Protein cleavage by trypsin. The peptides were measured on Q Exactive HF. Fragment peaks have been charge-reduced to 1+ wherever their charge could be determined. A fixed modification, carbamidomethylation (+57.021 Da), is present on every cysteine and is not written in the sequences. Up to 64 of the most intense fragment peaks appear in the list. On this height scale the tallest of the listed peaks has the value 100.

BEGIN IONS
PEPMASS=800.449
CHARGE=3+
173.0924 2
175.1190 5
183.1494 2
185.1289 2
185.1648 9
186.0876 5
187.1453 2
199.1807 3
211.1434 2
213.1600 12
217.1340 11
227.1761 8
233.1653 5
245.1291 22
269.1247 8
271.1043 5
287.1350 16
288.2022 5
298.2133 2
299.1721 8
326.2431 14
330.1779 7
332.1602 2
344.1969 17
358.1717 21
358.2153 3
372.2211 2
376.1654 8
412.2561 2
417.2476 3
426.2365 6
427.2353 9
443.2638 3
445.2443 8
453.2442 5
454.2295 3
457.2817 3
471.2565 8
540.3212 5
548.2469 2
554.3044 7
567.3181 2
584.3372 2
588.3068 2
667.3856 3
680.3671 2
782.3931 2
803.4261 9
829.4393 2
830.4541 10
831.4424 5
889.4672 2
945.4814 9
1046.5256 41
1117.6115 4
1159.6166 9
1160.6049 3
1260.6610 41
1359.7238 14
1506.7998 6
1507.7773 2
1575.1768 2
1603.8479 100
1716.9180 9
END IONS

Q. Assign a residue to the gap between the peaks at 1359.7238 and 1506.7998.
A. The step is 147.0760; phenylalanine (F) has residue mass 147.0684 and matches it.

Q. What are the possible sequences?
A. ATNALLVIPFVTITDYLHELR
Est. probability: 0.99

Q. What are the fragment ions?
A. 1603.85 y13 | 1260.66 y10 | 1046.53 y8 | 245.13 int PF | 358.17 b4 | 344.20 int PFV | 287.14 b3 | 1359.72 y11 | 326.24 int LLV | 213.16 int LV | 217.13 int PF-CO | 830.45 y6 | 1716.92 y14 | 185.16 int LV-CO | 945.48 y7 | 1159.62 y9 | 269.12 b3-H2O | 227.18 int LL | 445.24 int PFVT | 299.17 int NAL | 471.26 b5 | 330.18 a4 | 554.30 y4 | 1506.80 y12 | 175.12 y1 | 453.24 b5-H2O | 186.09 int NA | 288.20 y2 | 358.22 int IPF | 454.23 b5-NH3 | 199.18 int LL-CO | 417.25 y3 | 667.39 y5 | 457.28 int VIPF | 443.26 a5 | 567.32 b6-NH3 | 185.13 int AL | 211.14 int IP | 680.37 y11²⁺ | 298.21 int ALL | 412.26 int NALL | 173.09 b2 | 584.34 b6 | 183.15 int IP-CO

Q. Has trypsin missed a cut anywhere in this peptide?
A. There are none.

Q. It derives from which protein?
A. Uncharacterized protein (BJF96_g3810, A0A444S4C3), residues 142 to 162.

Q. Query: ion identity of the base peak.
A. m/z 1603.8479 corresponds to y13, i.e. the last 13 residues (PFVTITDYLHELR), charge 1+.